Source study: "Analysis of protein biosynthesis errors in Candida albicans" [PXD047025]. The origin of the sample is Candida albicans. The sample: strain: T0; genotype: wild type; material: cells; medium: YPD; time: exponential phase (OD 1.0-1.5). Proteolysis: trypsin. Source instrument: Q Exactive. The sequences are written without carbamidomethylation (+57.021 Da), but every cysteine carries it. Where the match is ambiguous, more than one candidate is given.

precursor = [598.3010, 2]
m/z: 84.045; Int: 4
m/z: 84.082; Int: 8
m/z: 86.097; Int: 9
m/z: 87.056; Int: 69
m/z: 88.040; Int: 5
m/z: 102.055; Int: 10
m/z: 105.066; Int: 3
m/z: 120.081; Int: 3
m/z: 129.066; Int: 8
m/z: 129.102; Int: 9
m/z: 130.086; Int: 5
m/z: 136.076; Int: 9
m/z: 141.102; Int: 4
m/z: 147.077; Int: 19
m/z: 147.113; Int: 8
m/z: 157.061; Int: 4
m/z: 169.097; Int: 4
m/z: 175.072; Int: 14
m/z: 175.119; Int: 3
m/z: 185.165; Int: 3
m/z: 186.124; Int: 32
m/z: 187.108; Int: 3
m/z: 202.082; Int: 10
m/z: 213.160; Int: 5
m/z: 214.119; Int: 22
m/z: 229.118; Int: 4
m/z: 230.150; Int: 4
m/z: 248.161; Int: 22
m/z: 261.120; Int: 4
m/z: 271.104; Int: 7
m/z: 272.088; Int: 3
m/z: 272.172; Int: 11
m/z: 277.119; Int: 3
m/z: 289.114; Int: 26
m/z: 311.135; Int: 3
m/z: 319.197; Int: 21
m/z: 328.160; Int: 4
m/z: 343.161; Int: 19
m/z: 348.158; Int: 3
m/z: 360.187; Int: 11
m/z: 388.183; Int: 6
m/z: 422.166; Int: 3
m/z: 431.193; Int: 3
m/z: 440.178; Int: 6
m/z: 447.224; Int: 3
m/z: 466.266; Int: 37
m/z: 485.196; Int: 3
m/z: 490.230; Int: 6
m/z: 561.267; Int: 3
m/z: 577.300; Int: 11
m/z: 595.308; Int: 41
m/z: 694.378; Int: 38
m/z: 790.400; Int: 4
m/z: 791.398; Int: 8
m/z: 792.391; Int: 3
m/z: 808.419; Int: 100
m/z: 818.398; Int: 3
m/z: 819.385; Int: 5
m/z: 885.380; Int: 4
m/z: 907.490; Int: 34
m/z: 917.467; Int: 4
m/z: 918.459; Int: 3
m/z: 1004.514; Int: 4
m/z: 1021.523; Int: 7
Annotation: 84.045 is immonium E-H2O | 84.082 is immonium K-NH3 | 87.056 is immonium N | 102.055 is immonium E | 120.081 is immonium F | 129.102 is y1-H2O+ | 130.086 is y1-NH3+ | 147.077 is a2+ | 147.113 is y1+ | 157.061 is b2-H2O+ | 175.072 is b2+ | 186.124 is internal-NV-CO | 202.082 is internal-SN | 214.119 is internal-NV | 229.118 is internal-VE | 230.150 is y2-H2O+ | 248.161 is y2+ | 261.120 is a3+ | 271.104 is b3-H2O+ | 272.088 is b3-NH3+ | 277.119 is internal-EF | 289.114 is b3+ | 319.197 is y3+ | 328.160 is internal-NVN | 343.161 is internal-NVE | 348.158 is internal-EFA | 360.187 is a4+ | 388.183 is b4+ | 447.224 is internal-VEFA | 466.266 is y4+ | 485.196 is b5-NH3+ | 490.230 is internal-NVEF | 577.300 is y5-H2O+ | 595.308 is y5+ | 694.378 is y6+ | 791.398 is y7-NH3+ | 808.419 is y7+ | 907.490 is y8+ | 1004.514 is y9-NH3+ | 1021.523 is y9+
Proposed sequence: SSNVNVEFATK
ID confidence: 99%
Other candidates: none close
Modifications: none | Molecular formula: C51H82N14O19 | Precursor error: -0.5 ppm | Share of listed intensity explained: 86% | Bonds covered: 9 of 10 | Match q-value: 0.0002 | Protein: Mitochondrial outer membrane protein porin (POR1, P83781) | Neutral mass: 1194.587 Da